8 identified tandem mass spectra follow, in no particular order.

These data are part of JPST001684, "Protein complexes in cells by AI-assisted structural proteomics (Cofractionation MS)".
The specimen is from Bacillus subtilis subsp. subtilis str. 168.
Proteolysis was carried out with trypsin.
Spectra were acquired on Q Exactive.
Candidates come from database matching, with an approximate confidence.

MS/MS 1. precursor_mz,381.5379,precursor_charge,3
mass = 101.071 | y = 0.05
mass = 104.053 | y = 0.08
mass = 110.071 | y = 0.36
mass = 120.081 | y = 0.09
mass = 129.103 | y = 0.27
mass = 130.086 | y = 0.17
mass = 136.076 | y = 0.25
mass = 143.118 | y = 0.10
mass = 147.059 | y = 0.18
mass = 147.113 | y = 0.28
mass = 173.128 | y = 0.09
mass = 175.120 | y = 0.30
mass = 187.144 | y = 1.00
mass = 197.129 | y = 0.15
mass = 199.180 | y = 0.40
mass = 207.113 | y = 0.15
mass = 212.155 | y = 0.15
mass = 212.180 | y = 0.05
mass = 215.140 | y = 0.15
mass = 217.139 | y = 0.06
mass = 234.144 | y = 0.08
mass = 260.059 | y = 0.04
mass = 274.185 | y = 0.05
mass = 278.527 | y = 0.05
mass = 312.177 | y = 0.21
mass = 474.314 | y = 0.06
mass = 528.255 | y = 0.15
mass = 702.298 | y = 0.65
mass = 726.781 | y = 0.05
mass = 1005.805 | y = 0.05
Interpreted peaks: 175.120 y1, 312.177 y2, 528.255 y4, 702.298 y5, 199.180 a2, 110.071 immonium H
Matches:
* ILTIC[+71.0371]SEHR (0.85)

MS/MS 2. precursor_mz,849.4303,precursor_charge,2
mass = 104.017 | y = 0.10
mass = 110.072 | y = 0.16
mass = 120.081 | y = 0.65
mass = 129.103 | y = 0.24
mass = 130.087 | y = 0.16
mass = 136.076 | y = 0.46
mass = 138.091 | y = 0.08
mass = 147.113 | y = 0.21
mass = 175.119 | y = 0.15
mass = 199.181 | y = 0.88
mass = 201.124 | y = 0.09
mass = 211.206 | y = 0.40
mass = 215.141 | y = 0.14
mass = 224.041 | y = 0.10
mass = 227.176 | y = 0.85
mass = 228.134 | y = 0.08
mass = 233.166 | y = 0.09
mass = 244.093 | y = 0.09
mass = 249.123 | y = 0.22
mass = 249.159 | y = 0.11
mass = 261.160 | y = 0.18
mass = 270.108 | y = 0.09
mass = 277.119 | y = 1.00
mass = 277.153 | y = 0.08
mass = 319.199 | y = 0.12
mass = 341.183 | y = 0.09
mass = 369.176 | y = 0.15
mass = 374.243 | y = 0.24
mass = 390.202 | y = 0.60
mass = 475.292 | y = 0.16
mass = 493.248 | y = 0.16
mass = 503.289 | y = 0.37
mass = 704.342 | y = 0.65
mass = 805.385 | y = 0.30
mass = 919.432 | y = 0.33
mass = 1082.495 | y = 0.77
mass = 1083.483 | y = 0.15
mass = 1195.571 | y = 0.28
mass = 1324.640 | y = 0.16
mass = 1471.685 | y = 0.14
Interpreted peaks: 147.113 y1, 319.199 y3, 493.248 y4, 704.342 y6, 805.385 y7, 919.432 y8, 1082.495 y9, 1195.571 y10, 1324.640 y11, 1471.685 y12, 227.176 b2, 374.243 b3, 503.289 b4, 129.103 y1-H2O, 130.087 y1-NH3, 201.124 y2-NH3, 199.181 a2, 475.292 a4, 233.166 int. LF-CO, 249.123 int. FE-CO, 249.159 int. IY-CO, 261.160 int. LF, 277.119 int. FE, 277.153 int. IY, 390.202 int. LFE, 120.081 immonium F, 136.076 immonium Y
Matches:
* ILFEIYNTPNC[+71.0371]TAK (0.90)

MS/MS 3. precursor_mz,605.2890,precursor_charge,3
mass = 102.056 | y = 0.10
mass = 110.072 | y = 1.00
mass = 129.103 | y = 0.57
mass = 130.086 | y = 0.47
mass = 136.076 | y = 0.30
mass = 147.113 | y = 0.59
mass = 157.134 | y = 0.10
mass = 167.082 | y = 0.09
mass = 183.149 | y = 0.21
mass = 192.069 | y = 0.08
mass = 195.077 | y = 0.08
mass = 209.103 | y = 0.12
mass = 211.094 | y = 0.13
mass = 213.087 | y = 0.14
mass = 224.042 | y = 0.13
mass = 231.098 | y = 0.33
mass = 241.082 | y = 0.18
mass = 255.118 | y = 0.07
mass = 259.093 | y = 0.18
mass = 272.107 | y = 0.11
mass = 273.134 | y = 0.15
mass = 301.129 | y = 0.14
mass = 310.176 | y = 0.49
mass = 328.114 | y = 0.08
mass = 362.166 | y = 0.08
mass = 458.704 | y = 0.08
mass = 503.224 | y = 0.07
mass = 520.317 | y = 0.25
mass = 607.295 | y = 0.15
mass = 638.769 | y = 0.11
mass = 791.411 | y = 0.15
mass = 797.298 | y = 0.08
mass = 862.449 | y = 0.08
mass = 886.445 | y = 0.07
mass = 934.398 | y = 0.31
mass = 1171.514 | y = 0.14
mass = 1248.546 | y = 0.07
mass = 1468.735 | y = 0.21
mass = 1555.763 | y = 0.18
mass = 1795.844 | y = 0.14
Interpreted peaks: 147.113 y1, 310.176 y2, 520.317 y4, 791.411 y6, 862.449 y7, 1468.735 y12, 1555.763 y13, 259.093 b2, 129.103 y1-H2O, 130.086 y1-NH3, 241.082 b2-H2O, 328.114 b3-H2O, 934.398 b8-H2O, 503.224 b9-H2O²⁺, 638.769 b11-H2O²⁺, 102.056 a1, 231.098 a2, 272.107 int. PC[+71.0371], 607.295 int. PHRTD, 110.072 immonium H, 136.076 immonium Y
Matches:
* EESPHRTDAPC[+71.0371]PIYK (0.90)

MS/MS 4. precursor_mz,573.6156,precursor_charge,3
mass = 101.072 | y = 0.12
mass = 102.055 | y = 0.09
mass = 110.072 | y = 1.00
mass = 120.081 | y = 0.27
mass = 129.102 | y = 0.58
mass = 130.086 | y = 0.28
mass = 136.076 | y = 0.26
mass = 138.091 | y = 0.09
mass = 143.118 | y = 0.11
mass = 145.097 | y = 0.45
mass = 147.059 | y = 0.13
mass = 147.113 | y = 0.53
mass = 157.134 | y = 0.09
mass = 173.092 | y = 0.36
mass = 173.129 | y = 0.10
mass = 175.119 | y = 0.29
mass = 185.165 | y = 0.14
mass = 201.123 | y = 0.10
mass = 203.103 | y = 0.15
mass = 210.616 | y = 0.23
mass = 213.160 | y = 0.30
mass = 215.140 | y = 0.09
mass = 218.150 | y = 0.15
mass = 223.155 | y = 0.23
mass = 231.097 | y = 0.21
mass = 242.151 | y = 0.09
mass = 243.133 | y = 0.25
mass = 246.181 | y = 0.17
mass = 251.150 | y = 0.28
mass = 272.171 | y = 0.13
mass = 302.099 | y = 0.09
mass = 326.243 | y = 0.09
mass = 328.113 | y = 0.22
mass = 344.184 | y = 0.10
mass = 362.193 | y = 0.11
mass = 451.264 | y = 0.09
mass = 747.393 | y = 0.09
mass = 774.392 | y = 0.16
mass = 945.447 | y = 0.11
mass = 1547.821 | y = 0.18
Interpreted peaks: 147.113 y1, 218.150 y2, 145.097 y3²⁺, 945.447 y8, 251.150 b2, 774.392 b7, 129.102 y1-H2O, 130.086 y1-NH3, 201.123 y2-NH3, 223.155 a2, 110.072 immonium H, 120.081 immonium F
Matches:
* HLIGTHDFTSFC[+71.0371]AAK (0.90)

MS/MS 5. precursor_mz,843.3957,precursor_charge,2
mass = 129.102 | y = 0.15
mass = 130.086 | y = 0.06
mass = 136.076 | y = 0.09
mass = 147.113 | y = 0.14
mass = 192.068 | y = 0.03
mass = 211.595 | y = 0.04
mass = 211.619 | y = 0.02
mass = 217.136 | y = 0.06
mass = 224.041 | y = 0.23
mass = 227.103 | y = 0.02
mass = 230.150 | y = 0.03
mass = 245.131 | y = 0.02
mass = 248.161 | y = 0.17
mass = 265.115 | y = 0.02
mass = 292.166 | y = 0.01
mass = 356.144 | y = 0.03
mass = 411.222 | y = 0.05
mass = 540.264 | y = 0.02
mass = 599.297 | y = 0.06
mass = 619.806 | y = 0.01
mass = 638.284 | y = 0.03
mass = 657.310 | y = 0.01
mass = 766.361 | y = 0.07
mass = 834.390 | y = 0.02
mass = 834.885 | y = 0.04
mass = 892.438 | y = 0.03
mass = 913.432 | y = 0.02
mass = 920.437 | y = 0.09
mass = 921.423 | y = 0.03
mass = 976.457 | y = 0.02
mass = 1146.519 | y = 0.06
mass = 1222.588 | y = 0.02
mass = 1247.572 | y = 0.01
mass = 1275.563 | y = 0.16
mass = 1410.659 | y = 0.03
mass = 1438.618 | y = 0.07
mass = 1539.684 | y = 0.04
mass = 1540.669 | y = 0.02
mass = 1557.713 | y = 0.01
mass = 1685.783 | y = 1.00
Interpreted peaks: 147.113 y1, 248.161 y2, 411.222 y3, 540.264 y4, 766.361 y6, 913.432 y7, 599.297 y9²⁺, 245.131 b2, 920.437 b7, 1146.519 b9, 1275.563 b10, 638.284 b10²⁺, 1438.618 b11, 1539.684 b12, 129.102 y1-H2O, 130.086 y1-NH3, 230.150 y2-H2O, 217.136 a2, 892.438 a7, 1247.572 a10, 834.390 p-H2O²⁺, 834.885 p-NH3²⁺, 1685.783 p, 227.103 int. PE, 356.144 int. PEE, 136.076 immonium Y
Matches:
* MLEDRQFPEEYTK (0.99)

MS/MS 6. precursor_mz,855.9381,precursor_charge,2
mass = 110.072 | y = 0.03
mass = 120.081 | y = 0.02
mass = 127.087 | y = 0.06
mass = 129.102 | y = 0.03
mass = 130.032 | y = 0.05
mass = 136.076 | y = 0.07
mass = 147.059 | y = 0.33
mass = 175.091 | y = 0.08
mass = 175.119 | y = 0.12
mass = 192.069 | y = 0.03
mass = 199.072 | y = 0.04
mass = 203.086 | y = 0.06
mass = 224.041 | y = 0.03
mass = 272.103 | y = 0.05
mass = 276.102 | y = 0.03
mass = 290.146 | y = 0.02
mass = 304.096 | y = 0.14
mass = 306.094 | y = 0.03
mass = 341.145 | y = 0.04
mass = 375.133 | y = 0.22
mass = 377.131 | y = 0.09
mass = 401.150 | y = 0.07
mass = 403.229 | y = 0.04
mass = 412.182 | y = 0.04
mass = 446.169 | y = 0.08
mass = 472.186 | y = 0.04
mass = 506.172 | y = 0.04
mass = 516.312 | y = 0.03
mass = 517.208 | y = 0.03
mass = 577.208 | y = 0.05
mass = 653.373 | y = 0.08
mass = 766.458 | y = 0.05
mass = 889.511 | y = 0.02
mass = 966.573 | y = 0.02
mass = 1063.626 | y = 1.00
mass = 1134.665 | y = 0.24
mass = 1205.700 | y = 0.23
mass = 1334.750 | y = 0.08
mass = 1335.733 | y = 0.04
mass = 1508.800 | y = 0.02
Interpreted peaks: 175.119 y1, 290.146 y2, 403.229 y3, 516.312 y4, 653.373 y5, 766.458 y6, 966.573 y8, 1063.626 y9, 1134.665 y10, 1205.700 y11, 1334.750 y12, 1508.800 y13, 203.086 b2, 377.131 b3, 506.172 b4, 577.208 b5, 175.091 a2, 276.102 int. C[+71.0371]E-CO, 304.096 int. C[+71.0371]E, 306.094 int. MC[+71.0371], 375.133 int. C[+71.0371]EA, 446.169 int. C[+71.0371]EAA, 110.072 immonium H
Matches:
* AMC[+71.0371]EAAPSIIHLLDR (0.90)

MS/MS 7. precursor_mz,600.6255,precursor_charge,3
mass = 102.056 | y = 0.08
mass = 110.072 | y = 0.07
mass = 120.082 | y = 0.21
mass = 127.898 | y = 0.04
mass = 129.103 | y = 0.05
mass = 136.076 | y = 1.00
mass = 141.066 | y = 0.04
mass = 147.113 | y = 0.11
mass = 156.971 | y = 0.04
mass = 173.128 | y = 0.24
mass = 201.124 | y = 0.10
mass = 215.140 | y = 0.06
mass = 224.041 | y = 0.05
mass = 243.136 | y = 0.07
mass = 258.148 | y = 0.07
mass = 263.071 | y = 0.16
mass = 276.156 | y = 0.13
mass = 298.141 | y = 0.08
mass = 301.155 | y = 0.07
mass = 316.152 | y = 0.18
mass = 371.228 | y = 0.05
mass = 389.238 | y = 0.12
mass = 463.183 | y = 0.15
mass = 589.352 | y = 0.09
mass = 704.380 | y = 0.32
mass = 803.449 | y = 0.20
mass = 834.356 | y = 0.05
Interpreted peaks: 147.113 y1, 276.156 y2, 389.238 y3, 589.352 y5, 704.380 y6, 803.449 y7, 201.124 b2, 316.152 b3, 463.183 b4, 834.356 b7, 129.103 y1-H2O, 258.148 y2-H2O, 371.228 y3-H2O, 298.141 b3-H2O, 173.128 a2, 215.140 int. IE-CO, 243.136 int. IE, 263.071 int. DM[+15.9949], 102.056 immonium E, 136.076 immonium Y
Matches:
* SLDM[+15.9949]IEEYVDSILEK (0.99)

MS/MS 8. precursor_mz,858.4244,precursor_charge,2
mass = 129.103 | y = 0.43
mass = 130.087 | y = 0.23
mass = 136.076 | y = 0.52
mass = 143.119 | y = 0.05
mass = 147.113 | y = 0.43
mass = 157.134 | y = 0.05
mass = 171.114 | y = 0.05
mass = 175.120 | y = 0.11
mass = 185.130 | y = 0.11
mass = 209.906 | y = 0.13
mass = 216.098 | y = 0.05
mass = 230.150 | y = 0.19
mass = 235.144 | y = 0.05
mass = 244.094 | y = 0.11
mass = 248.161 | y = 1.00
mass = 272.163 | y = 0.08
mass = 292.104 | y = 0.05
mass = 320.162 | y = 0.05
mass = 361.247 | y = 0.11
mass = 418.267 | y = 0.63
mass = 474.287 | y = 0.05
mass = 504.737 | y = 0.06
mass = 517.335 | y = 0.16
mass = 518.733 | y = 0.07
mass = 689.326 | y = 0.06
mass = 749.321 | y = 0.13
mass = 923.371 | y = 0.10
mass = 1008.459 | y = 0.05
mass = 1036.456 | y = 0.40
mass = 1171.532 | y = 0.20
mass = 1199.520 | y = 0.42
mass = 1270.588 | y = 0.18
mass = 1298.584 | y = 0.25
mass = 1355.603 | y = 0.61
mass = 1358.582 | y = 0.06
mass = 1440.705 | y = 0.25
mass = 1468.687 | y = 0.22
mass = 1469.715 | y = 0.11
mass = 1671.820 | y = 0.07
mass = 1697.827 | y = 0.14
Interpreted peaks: 147.113 y1, 248.161 y2, 361.247 y3, 418.267 y4, 517.335 y5, 216.098 b2, 749.321 b6, 923.371 b7, 1036.456 b8, 518.733 b8²⁺, 1199.520 b9, 1298.584 b10, 1355.603 b11, 1468.687 b12, 129.103 y1-H2O, 130.087 y1-NH3, 230.150 y2-H2O, 1008.459 a8, 1270.588 a10, 1440.705 a12, 143.119 int. GI-CO, 171.114 int. GI, 272.163 int. GIT, 320.162 int. YVG, 136.076 immonium Y
Matches:
* TNFRDDC[+71.0371]LYVGITK (0.90)